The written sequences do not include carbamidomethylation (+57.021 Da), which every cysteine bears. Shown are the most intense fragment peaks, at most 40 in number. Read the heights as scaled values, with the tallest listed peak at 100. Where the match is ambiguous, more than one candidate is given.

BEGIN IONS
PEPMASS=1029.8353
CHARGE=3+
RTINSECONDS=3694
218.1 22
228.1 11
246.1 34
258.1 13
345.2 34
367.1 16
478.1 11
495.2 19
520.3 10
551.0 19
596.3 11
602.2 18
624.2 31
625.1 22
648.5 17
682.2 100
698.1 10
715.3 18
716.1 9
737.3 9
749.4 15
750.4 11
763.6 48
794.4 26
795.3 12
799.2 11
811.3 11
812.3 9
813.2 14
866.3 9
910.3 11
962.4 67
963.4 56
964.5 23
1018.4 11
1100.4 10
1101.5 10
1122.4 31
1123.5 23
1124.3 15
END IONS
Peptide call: NMVQELKQEFDYVIIDCPAGIEQGYK, very high, 99%
PTMs: only the fixed ones | Formula: C137H211N33O44S2 | Precursor error: +3.6 ppm | Intensity explained: 67% | Protein match: Septum site-determining protein MinD (minD, Q01464) | Precursor neutral mass: 3086.484 Da | Residues the ladder does not order: N1-M2, Q4-E5, K7-E9, F10-D11, I14-D16, P18-A19, G24-K26
Interpreted peaks: 367.1 [y3], 495.2 [y4], 624.2 [y5], 737.3 [y6], 794.4 [y7], 962.4 [y9], 1122.4 [y10], 246.1 [b2], 345.2 [b3], 602.2 [b5], 715.3 [b6], 1100.4 [b9], 551.0 [b9 2+], 682.2 [b11 2+], 763.6 [b12 2+], 813.2 [b13 2+], 478.1 [y4-NH3], 218.1 [a2], 716.1 [b6 iso1], 795.3 [y7 iso1], 1123.5 [y10 iso1]

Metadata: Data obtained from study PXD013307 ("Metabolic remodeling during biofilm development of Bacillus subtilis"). The specimen is from Bacillus subtilis subsp. subtilis NCIB 3610 = ATCC 6051 = DSM 10. Recorded for this sample: strain: NCIB 3610; material: pellicle biofilm cells; time: 32 h. Digestion of the proteins employed trypsin. The peptide ions were fragmented by HCD. MS2 resolution: low (0.5 m/z tolerance).